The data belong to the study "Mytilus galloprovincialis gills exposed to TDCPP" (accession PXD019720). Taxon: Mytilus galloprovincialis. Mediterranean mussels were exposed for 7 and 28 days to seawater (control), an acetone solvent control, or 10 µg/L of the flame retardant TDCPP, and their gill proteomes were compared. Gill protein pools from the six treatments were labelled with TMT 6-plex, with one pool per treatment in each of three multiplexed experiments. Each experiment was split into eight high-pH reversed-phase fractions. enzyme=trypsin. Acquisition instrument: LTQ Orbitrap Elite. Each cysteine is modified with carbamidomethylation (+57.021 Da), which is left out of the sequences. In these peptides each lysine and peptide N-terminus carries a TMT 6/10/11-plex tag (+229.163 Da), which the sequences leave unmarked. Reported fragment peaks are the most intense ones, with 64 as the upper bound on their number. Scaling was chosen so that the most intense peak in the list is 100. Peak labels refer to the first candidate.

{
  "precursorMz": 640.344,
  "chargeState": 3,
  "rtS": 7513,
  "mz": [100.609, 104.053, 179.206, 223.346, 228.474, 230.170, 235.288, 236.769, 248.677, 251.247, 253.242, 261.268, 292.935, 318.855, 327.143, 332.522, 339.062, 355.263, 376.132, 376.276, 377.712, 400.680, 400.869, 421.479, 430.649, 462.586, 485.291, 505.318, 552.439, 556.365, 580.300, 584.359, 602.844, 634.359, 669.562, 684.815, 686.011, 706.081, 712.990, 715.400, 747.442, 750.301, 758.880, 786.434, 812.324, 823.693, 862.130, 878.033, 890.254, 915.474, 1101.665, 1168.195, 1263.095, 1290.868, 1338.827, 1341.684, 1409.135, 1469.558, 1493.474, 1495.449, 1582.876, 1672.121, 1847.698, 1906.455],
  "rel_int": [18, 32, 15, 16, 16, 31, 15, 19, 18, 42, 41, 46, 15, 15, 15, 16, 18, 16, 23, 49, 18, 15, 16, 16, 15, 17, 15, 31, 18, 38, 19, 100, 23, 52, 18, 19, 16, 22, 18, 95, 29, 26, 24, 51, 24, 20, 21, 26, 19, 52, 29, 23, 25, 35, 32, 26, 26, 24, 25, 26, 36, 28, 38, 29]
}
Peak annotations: 376.276 = y1 +K, 505.318 = y2 +E, 634.359 = y3 +E, 747.442 = y4 +L, 485.291 = b3 +APS, 584.359 = b4 +V, 715.400 = b5 +M, 786.434 = b6 +A, 915.474 = b7 +E, 556.365 = a4, 104.053 = immonium M, 230.170 = whole tag
Proposed sequence: APSVMAEQELEEK
P(correct): 99%
Could also be: none
Bond coverage: 9 of 12; Measured neutral mass: 1918.010 Da; Residues whose order the peaks leave open: A1-S3, Q8-E9